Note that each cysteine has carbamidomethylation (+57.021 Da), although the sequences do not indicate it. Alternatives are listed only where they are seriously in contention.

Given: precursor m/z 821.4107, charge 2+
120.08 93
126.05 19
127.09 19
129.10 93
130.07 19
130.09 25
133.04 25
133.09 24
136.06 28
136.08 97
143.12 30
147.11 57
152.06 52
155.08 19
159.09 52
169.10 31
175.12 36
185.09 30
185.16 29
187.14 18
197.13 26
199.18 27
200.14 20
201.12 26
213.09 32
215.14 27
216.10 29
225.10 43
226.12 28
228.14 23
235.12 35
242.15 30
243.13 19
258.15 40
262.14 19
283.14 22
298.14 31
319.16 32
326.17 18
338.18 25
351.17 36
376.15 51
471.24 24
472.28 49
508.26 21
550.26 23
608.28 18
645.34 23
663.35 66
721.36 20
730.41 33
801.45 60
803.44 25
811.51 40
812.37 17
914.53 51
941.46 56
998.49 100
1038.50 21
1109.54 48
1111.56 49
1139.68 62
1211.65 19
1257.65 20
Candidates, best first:
1. ASLCVLGPGDEAPLDK | 90%
Elemental formula: C70H116N18O25S; Theoretical neutral mass: 1640.8080 Da; Share of listed intensity explained: 22%; From protein: Dysferlin (Dysf, Q9ESD7); Protein positions: 341-356; Protein's organism: Mus musculus; Neutral mass: 1640.807 Da; Stretches of unproven order: A1-V5, P8-A12, P13-L14
Identified fragments: 129.10 y1-H2O+; 130.09 y1-NH3+; 133.04 imm C(cam); 147.11 y1+; 262.14 y2+; 471.24 y9++; 472.28 y4+; 941.46 y9+; 998.49 y10+; 1111.56 y11+

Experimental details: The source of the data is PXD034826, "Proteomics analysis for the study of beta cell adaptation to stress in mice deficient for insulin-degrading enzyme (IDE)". Organism(s): Mus musculus. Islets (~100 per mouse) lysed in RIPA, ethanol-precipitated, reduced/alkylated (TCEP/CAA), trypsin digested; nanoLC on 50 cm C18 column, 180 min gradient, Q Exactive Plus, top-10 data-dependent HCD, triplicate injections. Conditions of this sample: strain: NOD; material: pancreatic islets. The protease here was trypsin. Fragment m/z values are singly charged equivalents where a charge could be assigned, and as recorded otherwise.